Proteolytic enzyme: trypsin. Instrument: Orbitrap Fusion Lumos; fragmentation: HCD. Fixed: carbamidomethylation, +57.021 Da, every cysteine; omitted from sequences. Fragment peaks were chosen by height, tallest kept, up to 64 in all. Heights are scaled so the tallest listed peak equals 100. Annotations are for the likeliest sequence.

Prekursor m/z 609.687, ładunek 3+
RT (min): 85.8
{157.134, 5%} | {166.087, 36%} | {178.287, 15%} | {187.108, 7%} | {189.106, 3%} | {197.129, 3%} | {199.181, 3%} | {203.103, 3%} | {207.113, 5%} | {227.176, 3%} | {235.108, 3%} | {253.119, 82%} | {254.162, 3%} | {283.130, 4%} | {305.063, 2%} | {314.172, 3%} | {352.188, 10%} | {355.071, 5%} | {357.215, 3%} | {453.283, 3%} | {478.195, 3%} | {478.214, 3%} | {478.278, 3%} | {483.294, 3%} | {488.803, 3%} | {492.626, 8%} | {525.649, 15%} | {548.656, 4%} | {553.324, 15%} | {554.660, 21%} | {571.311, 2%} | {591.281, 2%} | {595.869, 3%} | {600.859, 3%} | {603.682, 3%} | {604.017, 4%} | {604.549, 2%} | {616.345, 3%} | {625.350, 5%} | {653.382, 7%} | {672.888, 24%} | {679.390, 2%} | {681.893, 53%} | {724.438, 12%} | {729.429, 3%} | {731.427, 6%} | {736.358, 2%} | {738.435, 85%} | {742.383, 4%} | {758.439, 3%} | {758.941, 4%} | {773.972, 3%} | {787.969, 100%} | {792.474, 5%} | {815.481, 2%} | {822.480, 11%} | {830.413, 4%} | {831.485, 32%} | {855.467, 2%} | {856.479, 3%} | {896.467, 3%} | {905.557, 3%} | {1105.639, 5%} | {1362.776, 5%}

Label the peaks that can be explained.
166.087: y1+, 187.108: internal VS, 199.181: internal IL-CO, 227.176: internal IL, 235.108: y2-H2O+, 253.119: y2+, 254.162: b2+, 314.172: internal LAE, 352.188: y3+, 357.215: internal SGIV, 453.283: b8++, 488.803: b9++, 553.324: b10++, 600.859: b11-H2O++, 603.682: parent-H2O+++, 604.017: parent-H2O+++ 13C, 653.382: b12++, 672.888: b13-H2O++, 679.390: b6+, 681.893: b13++, 729.429: b14-H2O++, 738.435: b14++, 787.969: b15++, 792.474: b7+, 822.480: b16-H2O++, 831.485: b16++, 905.557: b8+, 1105.639: b10+, 1362.776: b13+

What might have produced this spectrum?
{"RPKEPAILAEISGIVSF": "99%"}

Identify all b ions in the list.
b2, b6, b7, b8, b9, b10, b12, b13, b14, b15 and b16.

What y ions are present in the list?
y1, y2 and y3.

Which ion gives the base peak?
At m/z 787.969 the ion is b15++, which denotes the first 15 residues (RPKEPAILAEISGIV), charge 2+.

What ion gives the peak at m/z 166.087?
m/z 166.087 is labelled y1+, which refers to the last residue (F), charge 1+.